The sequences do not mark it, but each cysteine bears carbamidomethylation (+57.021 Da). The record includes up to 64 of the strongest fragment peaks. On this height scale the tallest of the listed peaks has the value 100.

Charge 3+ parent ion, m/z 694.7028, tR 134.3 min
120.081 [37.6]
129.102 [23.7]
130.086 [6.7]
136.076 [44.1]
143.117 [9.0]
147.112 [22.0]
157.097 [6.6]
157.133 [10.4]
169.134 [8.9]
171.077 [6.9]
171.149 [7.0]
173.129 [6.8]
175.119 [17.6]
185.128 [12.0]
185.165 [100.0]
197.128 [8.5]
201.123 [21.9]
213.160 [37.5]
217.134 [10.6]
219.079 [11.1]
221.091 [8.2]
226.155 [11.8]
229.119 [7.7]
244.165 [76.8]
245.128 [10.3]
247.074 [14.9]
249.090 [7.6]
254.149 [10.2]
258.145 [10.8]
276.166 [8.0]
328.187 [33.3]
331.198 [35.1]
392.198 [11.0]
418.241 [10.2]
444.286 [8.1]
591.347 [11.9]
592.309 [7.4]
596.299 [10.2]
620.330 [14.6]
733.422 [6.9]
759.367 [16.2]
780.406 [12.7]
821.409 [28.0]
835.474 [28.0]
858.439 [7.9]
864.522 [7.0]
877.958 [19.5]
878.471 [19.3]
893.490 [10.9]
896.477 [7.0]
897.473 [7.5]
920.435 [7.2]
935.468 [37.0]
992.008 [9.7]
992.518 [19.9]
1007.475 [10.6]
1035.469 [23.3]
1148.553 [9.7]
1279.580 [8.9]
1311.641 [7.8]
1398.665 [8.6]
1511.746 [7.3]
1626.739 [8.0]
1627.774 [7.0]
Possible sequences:
- VLDIGEDRYSVPFFLSPK: very likely, 85%
- VIDIGEDRYSVPFFLSPK: long shot, 15%
Theoretical neutral mass: 2081.0833 Da
Share of listed intensity explained: 67%
Backbone bonds with an ion: 11 of 17
Residues the ladder does not order: G5-S10, P12-F13
Peak identities for the leading candidate: 120.081 Imm-F | 129.102 y(1)-H2O | 130.086 y(1)-NH3 | 136.076 Imm-Y | 147.112 y(1) | 157.097 y(3)-H2O 2+ | 169.134 internal VP-CO | 173.129 internal LS-CO | 185.165 a(2) | 197.128 internal VP | 201.123 internal LS | 213.160 b(2) | 217.134 internal PF-CO | 226.155 y(2)-H2O | 229.119 internal LD | 244.165 y(2) | 245.128 internal PF | 328.187 b(3) | 331.198 y(3) | 392.198 internal PFF | 418.241 y(7) 2+ | 444.286 y(4) | 591.347 y(5) | 592.309 internal PFFLS | 821.409 y(14) 2+ | 835.474 y(7) | 877.958 y(15) 2+ | 935.468 y(16) 2+ | 992.008 y(17) 2+ | 992.518 y(17) 2+ M+1 | 1148.553 b(10)

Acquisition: Sample origin: Dreissena rostriformis bugensis. Sample conditions: material: digestive gland. Cleaved with trypsin. Spectra were acquired on Q Exactive HF-X.